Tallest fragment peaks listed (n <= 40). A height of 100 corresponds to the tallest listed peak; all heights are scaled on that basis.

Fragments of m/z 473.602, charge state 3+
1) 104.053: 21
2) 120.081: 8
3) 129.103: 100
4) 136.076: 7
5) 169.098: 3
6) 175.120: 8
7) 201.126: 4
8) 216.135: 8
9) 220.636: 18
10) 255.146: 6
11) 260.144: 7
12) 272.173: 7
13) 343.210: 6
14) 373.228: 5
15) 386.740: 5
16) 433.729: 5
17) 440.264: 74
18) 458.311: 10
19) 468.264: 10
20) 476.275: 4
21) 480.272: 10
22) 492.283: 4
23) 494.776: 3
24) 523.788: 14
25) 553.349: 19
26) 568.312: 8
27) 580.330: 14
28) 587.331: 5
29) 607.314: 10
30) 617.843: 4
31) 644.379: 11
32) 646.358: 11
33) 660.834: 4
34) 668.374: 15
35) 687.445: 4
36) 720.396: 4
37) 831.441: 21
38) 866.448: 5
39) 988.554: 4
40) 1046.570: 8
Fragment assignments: y1 = 175.12; y2 = 272.17; y3 = 343.21; y4 = 440.26; y4++ = 220.64; y5 = 553.35; y6 = 668.37; y7 = 831.44; y8++ = 480.27; y9 = 1046.57; y9++ = 523.79; y10++ = 580.33; y11++ = 644.38; b2 = 260.14; b3 = 373.23; b7 = 866.45; b7++ = 433.73; y2-NH3 = 255.15; internal PA = 169.10; internal IS = 201.13; internal SK = 216.14; internal ISKY = 492.28; imm. M = 104.05; imm. Y = 136.08
Match: MKISKYDLPAPR 0.99
Modifications: none
Calculated monoisotopic mass: 1417.7752 Da
Share of listed intensity explained: 61%
Backbone bonds with an ion: 11 of 11
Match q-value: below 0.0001
Source protein: Electron transfer flavoprotein subunit beta (DEACI_0459, A0A8S0X370)
Species: Acididesulfobacillus acetoxydans
Observed mass: 1417.784 Da

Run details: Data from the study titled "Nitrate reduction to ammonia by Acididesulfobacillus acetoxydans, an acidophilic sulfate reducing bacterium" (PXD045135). The analysed material came from Acididesulfobacillus acetoxydans. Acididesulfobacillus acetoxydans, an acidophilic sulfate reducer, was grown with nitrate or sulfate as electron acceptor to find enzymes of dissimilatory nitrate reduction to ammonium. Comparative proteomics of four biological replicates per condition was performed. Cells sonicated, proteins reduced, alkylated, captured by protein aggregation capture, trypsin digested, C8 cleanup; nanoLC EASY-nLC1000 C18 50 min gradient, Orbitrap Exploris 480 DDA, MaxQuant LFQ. The sample: strain: DSM 29876; material: cells; medium: anoxic basal medium with glycerol and yeast extract; time: mid-exponential phase; treatment: sulfate as electron acceptor (20 mM sulfate). Digestion was done with trypsin. MS/MS on Orbitrap Exploris 480, fragmentation by HCD.